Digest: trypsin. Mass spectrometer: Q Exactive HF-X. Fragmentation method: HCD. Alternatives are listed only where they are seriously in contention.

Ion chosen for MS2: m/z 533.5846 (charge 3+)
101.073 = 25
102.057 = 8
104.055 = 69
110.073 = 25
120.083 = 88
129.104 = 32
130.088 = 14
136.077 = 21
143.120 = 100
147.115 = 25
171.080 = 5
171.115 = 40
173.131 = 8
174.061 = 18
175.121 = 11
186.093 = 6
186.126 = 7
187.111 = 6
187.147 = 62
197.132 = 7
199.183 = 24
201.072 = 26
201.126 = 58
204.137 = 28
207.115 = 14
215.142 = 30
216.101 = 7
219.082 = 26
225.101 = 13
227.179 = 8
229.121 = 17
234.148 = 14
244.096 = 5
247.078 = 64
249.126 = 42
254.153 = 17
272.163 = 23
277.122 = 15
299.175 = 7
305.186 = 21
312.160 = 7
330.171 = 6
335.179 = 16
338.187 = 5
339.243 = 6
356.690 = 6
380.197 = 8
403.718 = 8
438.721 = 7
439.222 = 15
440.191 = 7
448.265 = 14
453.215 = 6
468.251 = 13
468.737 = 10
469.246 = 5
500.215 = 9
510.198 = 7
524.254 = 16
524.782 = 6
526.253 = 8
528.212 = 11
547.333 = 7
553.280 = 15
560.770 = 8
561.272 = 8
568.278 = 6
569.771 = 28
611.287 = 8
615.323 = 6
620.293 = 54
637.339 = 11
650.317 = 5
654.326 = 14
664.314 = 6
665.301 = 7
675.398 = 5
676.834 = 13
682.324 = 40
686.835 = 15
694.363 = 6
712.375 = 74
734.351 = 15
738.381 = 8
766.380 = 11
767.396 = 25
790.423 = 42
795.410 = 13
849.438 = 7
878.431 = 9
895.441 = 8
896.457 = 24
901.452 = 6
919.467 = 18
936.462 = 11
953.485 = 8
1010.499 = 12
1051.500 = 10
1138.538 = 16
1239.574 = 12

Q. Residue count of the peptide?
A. Residue count: 14.

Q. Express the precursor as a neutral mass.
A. Subtract 1.00728 from the m/z and multiply the result by 3: 1597.732 Da.

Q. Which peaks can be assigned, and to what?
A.
m/z 147.115: y1
m/z 204.137: y2
m/z 305.186: y3
m/z 468.251: y4
m/z 615.323: y5
m/z 712.375: y6
m/z 356.690: y6^2
m/z 849.438: y7
m/z 936.462: y8
m/z 468.737: y8^2
m/z 1051.500: y9
m/z 526.253: y9^2
m/z 1138.538: y10
m/z 569.771: y10^2
m/z 1239.574: y11
m/z 620.293: y11^2
m/z 676.834: y12^2
m/z 734.351: y13^2
m/z 247.078: b2
m/z 129.104: y1-H2O
m/z 130.088: y1-NH3
m/z 186.126: y2-H2O
m/z 187.111: y2-NH3
m/z 694.363: y6-H2O
m/z 560.770: y10-H2O^2
m/z 611.287: y11-H2O^2
m/z 219.082: a2
m/z 312.160: internal-DIT-H2O
m/z 330.171: internal-DIT
m/z 104.055: imm. M
m/z 110.073: imm. H
m/z 120.083: imm. F
m/z 136.077: imm. Y
m/z 561.272: y10-H2O^2 13C

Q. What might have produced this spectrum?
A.
* MDITSDSHPFYTGK - 0.99
Another precursor seems to contribute: FEDQVIGMK [z=2] - b2 277.122, y3 335.179, y4 448.265, y5 547.333, y6 675.398, y7 790.423, y8 919.467